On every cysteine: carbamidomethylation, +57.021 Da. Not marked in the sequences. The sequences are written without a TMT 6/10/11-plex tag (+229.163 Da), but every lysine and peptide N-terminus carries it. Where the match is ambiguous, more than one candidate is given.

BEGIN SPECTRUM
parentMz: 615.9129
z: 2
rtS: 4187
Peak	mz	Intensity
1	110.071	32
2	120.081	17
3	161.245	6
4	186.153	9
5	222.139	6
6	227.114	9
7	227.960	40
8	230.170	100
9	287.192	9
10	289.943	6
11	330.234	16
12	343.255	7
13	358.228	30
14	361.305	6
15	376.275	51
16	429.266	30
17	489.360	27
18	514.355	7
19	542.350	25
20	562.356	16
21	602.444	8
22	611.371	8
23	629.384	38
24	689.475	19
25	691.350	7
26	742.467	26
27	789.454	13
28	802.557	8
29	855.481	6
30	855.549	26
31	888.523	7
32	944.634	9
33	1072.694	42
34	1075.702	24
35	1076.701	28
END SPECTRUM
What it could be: {"GAALSLLK": "high, 99%"}
PTMs: only the fixed ones; Molecular formula: C51[13C]8H105N11[15N]2O14; Theoretical neutral mass: 1229.8113 Da; Mass error: -0.0 ppm; Share of listed intensity explained: 61%; From protein: Probable RNA 3'-terminal phosphate cyclase-like protein (Rtc1, P56175); Taxon: Drosophila melanogaster; Measured neutral mass: 1229.811 Da
Fragment annotation: 230.170 = tag ion, 287.192 = b1, 330.234 = a2, 358.228 = b2, 376.275 = y1, 429.266 = b3, 489.360 = y2, 514.355 = a4, 542.350 = b4, 602.444 = y3, 611.371 = b5-18, 629.384 = b5, 689.475 = y4, 742.467 = b6, 802.557 = y5, 855.549 = b7, 944.634 = y7

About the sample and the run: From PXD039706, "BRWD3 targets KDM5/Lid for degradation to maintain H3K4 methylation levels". Taxon: Drosophila melanogaster. Recorded for this sample: material: embryos; time: 18-24 h after egg laying; extract: anti-HA immunoprecipitation; mixed conditions: BRWD3-HA IP and Oregon-R control IP, 3 replicates each. Enzyme: trypsin. Data were collected with HCD fragmentation on Orbitrap Fusion.